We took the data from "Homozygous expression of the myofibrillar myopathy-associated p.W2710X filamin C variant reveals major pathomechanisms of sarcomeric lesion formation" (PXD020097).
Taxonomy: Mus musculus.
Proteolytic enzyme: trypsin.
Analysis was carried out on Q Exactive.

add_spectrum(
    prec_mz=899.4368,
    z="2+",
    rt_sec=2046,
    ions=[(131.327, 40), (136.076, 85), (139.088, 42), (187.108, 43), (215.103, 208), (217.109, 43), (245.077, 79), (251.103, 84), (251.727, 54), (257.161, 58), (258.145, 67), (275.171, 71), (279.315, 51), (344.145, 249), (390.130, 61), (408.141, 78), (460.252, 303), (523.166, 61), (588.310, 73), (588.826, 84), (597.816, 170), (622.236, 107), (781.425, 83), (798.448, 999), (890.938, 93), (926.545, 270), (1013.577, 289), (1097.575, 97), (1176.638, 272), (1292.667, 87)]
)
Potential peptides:
  VDEYDYSKPIQGQQK	very strong, 99%
Modifications: none
Molecular formula: C79H120N20O28
Theoretical neutral mass: 1796.8581 Da
Matched intensity: 84%
Backbone bonds with an ion: 9 of 14
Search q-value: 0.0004
Source protein: Succinate dehydrogenase [ubiquinone] flavoprotein subunit, mitochondrial (Sdha, Q8K2B3)
Position in protein: 601-615
Stretches of unproven order: V1-D2, Y4-D5, P9-I10, G12-Q13, Q14-K15
Marked peaks: imm Y = 136.076 | a2+ = 187.108 | b2+ = 215.103 | internal DE = 245.077 | internal YS = 251.103 | y2-H2O+ = 257.161 | y2-NH3+ = 258.145 | y2+ = 275.171 | b3+ = 344.145 | internal DEY-H2O = 390.130 | internal DEY = 408.141 | y4+ = 460.252 | internal DEYD = 523.166 | y5+ = 588.310 | y10++ = 588.826 | b5+ = 622.236 | y7-NH3+ = 781.425 | y7+ = 798.448 | y8+ = 926.545 | y9+ = 1013.577 | y10+ = 1176.638